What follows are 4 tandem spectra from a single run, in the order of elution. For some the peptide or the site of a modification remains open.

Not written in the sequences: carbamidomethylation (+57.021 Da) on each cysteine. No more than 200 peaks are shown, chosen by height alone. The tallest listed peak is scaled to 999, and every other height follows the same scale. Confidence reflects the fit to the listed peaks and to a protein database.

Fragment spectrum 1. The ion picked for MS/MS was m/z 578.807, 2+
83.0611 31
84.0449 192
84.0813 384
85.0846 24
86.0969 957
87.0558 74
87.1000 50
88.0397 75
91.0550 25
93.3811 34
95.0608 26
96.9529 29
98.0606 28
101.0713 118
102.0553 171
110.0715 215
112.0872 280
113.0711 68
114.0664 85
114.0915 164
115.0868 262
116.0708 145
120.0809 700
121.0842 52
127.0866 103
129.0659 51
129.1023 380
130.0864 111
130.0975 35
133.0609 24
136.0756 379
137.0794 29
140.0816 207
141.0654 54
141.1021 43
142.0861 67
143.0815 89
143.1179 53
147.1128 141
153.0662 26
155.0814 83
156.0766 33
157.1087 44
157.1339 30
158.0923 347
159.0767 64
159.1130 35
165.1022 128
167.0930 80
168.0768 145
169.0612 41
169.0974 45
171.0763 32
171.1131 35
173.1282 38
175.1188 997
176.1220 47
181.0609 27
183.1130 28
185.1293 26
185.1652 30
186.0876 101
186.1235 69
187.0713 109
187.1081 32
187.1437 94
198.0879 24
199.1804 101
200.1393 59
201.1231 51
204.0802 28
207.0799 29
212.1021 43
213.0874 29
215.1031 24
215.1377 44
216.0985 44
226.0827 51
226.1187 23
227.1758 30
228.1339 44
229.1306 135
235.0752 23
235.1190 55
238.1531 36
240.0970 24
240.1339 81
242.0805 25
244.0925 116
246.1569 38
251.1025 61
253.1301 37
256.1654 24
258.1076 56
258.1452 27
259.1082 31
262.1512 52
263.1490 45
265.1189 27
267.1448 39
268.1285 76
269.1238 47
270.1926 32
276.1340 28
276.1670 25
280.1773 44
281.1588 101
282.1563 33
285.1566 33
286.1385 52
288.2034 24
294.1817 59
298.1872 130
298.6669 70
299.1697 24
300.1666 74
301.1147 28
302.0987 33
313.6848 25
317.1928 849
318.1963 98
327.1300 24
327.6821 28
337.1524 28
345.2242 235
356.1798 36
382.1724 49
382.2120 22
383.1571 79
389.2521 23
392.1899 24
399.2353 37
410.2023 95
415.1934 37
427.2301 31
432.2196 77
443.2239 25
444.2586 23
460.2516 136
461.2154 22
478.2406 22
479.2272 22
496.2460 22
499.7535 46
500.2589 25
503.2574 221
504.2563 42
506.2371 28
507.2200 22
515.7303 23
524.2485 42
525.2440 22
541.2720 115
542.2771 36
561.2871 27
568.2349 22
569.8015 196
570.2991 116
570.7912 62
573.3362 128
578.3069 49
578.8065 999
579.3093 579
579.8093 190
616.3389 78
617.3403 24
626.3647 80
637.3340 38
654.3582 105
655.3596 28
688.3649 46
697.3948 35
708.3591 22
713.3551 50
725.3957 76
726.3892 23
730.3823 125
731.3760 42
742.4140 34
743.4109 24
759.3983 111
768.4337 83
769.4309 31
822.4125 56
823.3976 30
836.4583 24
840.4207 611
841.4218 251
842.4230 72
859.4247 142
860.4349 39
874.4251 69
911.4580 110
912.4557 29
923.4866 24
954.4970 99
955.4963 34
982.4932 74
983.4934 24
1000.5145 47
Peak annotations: 175.1188 -> y1 +R, 246.1569 -> y2 +A, 317.1928 -> y3 +A, 432.2196 -> y4 +D, 503.2574 -> y5 +A, 616.3389 -> y6 +I, 730.3823 -> y7 +N, 859.4247 -> y8 +E, 142.0861 -> b1 +(+27.99)-I, 298.1872 -> b2 +R, 427.2301 -> b3 +E, 541.2720 -> b4 +N, 654.3582 -> b5 +I, 327.6821 -> b5^2, 725.3957 -> b6 +A, 840.4207 -> b7 +D, 911.4580 -> b8 +A, 982.4932 -> b9 +A, 157.1087 -> y1-H2O, 158.0923 -> y1-NH3, 229.1306 -> y2-NH3, 300.1666 -> y3-NH3, 415.1934 -> y4-NH3, 713.3551 -> y7-NH3, 499.7535 -> y9-NH3^2, 280.1773 -> b2-H2O, 281.1588 -> b2-NH3, 410.2023 -> b3-NH3, 524.2485 -> b4-NH3, 637.3340 -> b5-NH3, 822.4125 -> b7-H2O, 823.3976 -> b7-NH3, 114.0915 -> a1, 270.1926 -> a2, 399.2353 -> a3, 626.3647 -> a5, 697.3948 -> a6, 954.4970 -> a9, 569.8015 -> precursor-H2O^2, 578.8065 -> precursor^2, 115.0868 -> int(AA-CO), 143.0815 -> int(AA), 157.1339 -> int(IA-CO), 159.0767 -> int(AD-CO), 185.1293 -> int(IA), 187.0713 -> int(AD), 200.1393 -> int(NI-CO), 216.0985 -> int(EN-CO), 226.0827 -> int(EN-H2O), 228.1339 -> int(NI), 244.0925 -> int(EN), 258.1076 -> int(ADA), 299.1697 -> int(NIA), 84.0449 -> imm. E-H2O, 86.0969 -> imm. L/I, 87.0558 -> imm. N, 88.0397 -> imm. D, 102.0553 -> imm. E, 112.0872 -> imm. R-NH3, 87.1000 -> imm. L/I iso1, 176.1220 -> y1 iso1, 318.1963 -> y3 iso1, 500.2589 -> y9-NH3^2 iso1, 504.2563 -> y5 iso1, 542.2771 -> b4 iso1, 570.2991 -> precursor-H2O^2 iso1, 579.3093 -> precursor^2 iso1, 579.8093 -> precursor^2 iso2, 617.3403 -> y6 iso1, 655.3596 -> b5 iso1, 841.4218 -> b7 iso1, 842.4230 -> b7 iso2, 860.4349 -> y8 iso1, 912.4557 -> b8 iso1, 955.4963 -> a9 iso1, 983.4934 -> b9 iso1
Candidates, best first:
  (+27.99)-IRENIADAAR (probable)
Molecular formula: C47H81N17O17

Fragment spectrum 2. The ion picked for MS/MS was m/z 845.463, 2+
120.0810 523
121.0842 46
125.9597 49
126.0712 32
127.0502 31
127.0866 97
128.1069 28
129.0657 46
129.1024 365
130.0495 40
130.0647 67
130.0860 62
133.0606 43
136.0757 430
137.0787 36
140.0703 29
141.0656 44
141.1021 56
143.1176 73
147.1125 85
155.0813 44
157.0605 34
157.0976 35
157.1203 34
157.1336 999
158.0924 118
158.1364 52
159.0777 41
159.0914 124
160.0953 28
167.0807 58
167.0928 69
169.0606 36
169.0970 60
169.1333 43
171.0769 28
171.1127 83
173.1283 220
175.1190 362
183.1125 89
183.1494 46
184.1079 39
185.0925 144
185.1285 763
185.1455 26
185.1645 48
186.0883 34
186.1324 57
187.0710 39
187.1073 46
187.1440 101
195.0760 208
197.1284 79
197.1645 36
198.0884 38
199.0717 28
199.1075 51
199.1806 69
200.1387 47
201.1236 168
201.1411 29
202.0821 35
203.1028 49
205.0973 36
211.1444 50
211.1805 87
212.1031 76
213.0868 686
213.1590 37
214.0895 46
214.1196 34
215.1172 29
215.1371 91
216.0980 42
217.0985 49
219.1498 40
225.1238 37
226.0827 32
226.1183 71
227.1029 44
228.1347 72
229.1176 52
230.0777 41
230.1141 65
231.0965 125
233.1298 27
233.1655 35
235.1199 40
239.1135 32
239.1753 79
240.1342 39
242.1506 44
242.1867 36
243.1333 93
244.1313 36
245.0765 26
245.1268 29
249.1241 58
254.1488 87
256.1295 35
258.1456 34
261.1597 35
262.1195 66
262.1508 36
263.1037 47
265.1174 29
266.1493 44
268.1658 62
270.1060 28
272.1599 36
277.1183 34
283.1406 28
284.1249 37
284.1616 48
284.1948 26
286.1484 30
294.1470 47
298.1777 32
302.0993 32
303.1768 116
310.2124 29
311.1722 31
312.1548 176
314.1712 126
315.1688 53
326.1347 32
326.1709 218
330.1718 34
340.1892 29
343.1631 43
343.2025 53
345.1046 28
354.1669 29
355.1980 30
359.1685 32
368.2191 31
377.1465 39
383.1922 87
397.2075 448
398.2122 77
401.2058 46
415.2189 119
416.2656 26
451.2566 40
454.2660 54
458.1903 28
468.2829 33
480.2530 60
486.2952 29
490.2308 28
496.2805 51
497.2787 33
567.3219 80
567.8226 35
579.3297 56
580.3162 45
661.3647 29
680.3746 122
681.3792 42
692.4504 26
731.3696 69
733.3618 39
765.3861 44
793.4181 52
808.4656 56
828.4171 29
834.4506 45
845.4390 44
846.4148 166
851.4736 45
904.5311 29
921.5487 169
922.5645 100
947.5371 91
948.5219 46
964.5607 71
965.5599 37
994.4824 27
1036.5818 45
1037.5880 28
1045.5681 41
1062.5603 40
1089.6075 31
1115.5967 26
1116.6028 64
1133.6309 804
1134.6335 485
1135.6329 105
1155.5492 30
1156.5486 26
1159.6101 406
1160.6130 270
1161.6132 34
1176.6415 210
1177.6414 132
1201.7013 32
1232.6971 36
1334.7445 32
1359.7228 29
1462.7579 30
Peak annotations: no ion series assigned
Candidates, best first: unassigned

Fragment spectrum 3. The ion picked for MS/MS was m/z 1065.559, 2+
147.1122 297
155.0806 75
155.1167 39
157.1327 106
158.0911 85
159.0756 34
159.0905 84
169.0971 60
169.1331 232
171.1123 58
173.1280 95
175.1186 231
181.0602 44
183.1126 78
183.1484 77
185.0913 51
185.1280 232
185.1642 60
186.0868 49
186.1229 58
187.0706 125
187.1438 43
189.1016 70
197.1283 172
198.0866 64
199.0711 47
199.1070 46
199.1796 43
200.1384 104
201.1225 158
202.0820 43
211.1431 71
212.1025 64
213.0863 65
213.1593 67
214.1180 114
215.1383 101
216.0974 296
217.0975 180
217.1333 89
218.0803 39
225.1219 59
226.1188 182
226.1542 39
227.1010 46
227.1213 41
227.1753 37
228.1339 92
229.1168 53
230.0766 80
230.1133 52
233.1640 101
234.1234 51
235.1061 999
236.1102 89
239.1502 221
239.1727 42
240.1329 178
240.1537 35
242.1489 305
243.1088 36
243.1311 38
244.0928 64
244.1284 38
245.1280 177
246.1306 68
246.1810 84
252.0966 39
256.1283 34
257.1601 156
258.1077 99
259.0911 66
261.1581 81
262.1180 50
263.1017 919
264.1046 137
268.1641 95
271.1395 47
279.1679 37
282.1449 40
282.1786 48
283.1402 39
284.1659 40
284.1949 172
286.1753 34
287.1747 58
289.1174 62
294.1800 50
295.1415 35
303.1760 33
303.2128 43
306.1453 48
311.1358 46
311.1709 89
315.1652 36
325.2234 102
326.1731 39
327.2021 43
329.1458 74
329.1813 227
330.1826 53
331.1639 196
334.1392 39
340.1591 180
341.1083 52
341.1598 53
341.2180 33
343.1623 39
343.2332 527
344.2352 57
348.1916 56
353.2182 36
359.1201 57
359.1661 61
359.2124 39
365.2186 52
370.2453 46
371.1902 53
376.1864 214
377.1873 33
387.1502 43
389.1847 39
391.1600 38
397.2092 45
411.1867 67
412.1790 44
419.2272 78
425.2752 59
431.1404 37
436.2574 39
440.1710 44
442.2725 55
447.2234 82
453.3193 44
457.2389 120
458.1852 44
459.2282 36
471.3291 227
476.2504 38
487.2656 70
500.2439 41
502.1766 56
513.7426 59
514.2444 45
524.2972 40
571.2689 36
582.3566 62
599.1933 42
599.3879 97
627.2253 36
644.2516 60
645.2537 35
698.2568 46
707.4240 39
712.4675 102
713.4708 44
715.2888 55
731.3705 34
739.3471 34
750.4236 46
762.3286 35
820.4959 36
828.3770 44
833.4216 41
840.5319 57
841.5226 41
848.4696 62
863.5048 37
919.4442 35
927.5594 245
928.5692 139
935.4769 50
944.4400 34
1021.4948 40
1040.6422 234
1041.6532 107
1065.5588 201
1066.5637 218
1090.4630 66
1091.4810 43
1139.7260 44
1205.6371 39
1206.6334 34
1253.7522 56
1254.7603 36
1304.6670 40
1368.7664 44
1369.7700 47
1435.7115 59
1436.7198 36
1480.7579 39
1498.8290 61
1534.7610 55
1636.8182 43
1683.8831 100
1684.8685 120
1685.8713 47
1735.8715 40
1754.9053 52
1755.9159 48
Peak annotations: 147.1122 -> y1 +K, 246.1810 -> y2 +V, 343.2332 -> y3 +P, 471.3291 -> y4 +K, 599.3879 -> y5 +Q, 712.4675 -> y6 +I, 840.5319 -> y7 +Q, 927.5594 -> y8 +S, 1040.6422 -> y9 +I, 1139.7260 -> y10 +V, 1253.7522 -> y11 +N, 1368.7664 -> y12 +D, 1683.8831 -> y15 +GEE, 1754.9053 -> y16 +A, 263.1017 -> b2 +N(+0.98)F, 376.1864 -> b3 +L, 447.2234 -> b4 +A, 762.3286 -> b7 +GEE, 1090.4630 -> b10 +DNV, 325.2234 -> y3-H2O, 453.3193 -> y4-H2O, 582.3566 -> y5-NH3, 235.1061 -> a2, 348.1916 -> a3, 419.2272 -> a4, 1065.5588 -> precursor^2, 242.1489 -> int(LAG), 258.1077 -> int(AGE), 311.1709 -> int(ISQ-H2O), 327.2021 -> int(NVI), 329.1458 -> int(DNV), 329.1813 -> int(ISQ), 341.1083 -> int(EDN-H2O), 359.1201 -> int(EDN), 370.2453 -> int(IQK), 371.1902 -> int(LAGE), 387.1502 -> int(AGEE), 431.1404 -> int(GEED), 457.2389 -> int(SQIQ), 458.1852 -> int(EDNV), 236.1102 -> a2 iso1, 264.1046 -> b2 iso1, 330.1826 -> int(ISQ) iso1, 344.2352 -> y3 iso1, 377.1873 -> b3 iso1, 713.4708 -> y6 iso1, 928.5692 -> y8 iso1, 1041.6532 -> y9 iso1, 1254.7603 -> y11 iso1, 1369.7700 -> y12 iso1, 1755.9159 -> y16 iso1
Candidates, best first:
  N(+0.98)FLAGEEDNVISQIQKPVK (probable)
Molecular formula: C94H152N24O32

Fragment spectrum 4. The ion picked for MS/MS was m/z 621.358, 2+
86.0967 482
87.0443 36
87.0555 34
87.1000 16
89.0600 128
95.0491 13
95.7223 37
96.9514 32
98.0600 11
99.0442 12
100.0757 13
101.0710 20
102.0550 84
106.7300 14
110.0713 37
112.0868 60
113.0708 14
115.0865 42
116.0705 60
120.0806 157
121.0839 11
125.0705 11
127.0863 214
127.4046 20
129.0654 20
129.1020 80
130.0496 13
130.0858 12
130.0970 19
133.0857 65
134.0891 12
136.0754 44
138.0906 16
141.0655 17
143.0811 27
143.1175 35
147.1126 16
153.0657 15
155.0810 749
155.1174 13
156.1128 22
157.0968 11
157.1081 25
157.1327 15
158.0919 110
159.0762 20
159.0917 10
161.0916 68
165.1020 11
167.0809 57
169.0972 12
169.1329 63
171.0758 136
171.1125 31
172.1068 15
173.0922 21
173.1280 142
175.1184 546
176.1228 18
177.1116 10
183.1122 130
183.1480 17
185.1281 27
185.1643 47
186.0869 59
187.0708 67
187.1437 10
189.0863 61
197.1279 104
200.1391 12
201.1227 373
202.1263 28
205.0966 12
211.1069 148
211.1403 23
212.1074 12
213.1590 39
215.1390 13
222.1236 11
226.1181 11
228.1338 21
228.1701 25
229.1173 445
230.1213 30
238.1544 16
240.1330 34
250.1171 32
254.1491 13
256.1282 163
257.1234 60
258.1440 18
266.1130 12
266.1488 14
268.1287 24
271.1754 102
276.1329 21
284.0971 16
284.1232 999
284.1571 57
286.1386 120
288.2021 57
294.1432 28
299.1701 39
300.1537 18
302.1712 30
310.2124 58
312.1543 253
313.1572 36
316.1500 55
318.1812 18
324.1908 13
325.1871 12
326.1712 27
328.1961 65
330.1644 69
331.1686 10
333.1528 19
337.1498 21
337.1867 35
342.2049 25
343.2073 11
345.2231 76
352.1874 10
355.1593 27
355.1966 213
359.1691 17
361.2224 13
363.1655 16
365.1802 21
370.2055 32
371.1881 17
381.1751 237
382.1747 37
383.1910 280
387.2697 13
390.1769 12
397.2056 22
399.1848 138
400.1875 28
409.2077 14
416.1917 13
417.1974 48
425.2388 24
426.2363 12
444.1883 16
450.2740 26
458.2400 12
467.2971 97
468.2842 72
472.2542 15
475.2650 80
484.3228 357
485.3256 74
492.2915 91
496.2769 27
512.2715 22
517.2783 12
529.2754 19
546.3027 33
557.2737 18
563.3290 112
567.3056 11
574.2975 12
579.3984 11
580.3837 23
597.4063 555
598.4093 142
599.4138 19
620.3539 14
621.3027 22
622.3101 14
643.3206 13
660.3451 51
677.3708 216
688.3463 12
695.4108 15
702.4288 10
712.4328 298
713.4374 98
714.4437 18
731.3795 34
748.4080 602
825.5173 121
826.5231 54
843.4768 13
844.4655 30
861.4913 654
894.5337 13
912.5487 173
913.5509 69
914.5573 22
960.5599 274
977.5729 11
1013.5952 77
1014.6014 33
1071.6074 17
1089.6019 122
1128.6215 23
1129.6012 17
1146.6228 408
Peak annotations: 175.1184 -> y1 +R, 288.2021 -> y2 +L, 387.2697 -> y3 +V, 484.3228 -> y4 +P, 597.4063 -> y5 +L, 712.4328 -> y6 +D, 825.5173 -> y7 +L, 912.5487 -> y8 +S, 1013.5952 -> y9 +T, 130.0496 -> b1 +(+27.99)-T, 229.1173 -> b2 +V, 330.1644 -> b3 +T, 417.1974 -> b4 +S, 157.1081 -> y1-H2O, 158.0919 -> y1-NH3, 271.1754 -> y2-NH3, 467.2971 -> y4-NH3, 580.3837 -> y5-NH3, 695.4108 -> y6-NH3, 894.5337 -> y8-H2O, 211.1069 -> b2-H2O, 312.1543 -> b3-H2O, 399.1848 -> b4-H2O, 512.2715 -> b5-H2O, 102.0550 -> a1, 201.1227 -> a2, 302.1712 -> a3, 310.2124 -> int(LPV), 316.1500 -> int(SLD), 326.1712 -> int(DLP), 425.2388 -> int(DLPV), 86.0967 -> imm. L/I, 112.0868 -> imm. R-NH3, 87.1000 -> imm. L/I iso1, 176.1228 -> y1 iso1, 202.1263 -> a2 iso1, 230.1213 -> b2 iso1, 313.1572 -> b3-H2O iso1, 331.1686 -> b3 iso1, 400.1875 -> b4-H2O iso1, 485.3256 -> y4 iso1, 598.4093 -> y5 iso1, 599.4138 -> y5 iso2, 713.4374 -> y6 iso1, 714.4437 -> y6 iso2, 826.5231 -> y7 iso1, 913.5509 -> y8 iso1, 914.5573 -> y8 iso2, 1014.6014 -> y9 iso1
Candidates, best first:
  (+27.99)-TVTSLDLPVLR (probable)
Molecular formula: C55H96N14O18

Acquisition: Proteins were subjected to digestion with trypsin. Precursors were fragmented using HCD.